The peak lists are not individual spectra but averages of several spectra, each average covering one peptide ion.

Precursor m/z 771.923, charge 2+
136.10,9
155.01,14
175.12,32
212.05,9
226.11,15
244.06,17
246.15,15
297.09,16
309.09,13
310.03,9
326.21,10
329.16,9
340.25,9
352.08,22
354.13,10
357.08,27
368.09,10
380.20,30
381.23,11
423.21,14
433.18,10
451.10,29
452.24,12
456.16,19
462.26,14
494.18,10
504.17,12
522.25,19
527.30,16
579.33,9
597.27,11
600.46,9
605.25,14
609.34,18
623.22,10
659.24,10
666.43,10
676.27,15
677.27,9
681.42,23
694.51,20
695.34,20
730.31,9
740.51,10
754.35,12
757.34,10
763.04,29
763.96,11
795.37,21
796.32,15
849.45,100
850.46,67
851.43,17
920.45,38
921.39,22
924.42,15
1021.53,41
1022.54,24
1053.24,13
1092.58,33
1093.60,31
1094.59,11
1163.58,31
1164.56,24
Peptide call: PGPGAAATAPAPAPVAAR - secure
Formula: C68H111N21O20; Stretches of unproven order: P1-G2, P3-G4, P10-A11, P12-A16
Peak annotations: 175.12 y1; 246.15 y2; 681.42 y7; 849.45 y9; 920.45 y10; 1021.53 y11; 1092.58 y12; 1163.58 y13; 155.01 b2; 309.09 b4; 380.20 b5; 451.10 b6; 522.25 b7; 623.22 b8; 433.18 b6-H2O; 504.17 b7-H2O; 605.25 b8-H2O; 676.27 b9-H2O; 352.08 a5; 423.21 a6; 494.18 a7; 763.04 parent-H2O^2+; 452.24 b6 isotope; 850.46 y9 isotope; 921.39 y10 isotope; 1022.54 y11 isotope; 1164.56 y13 isotope

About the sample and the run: Source organism: Zea mays. Fragmentation type: HCD. Fragment masses are of low resolution, good to about 0.5 m/z.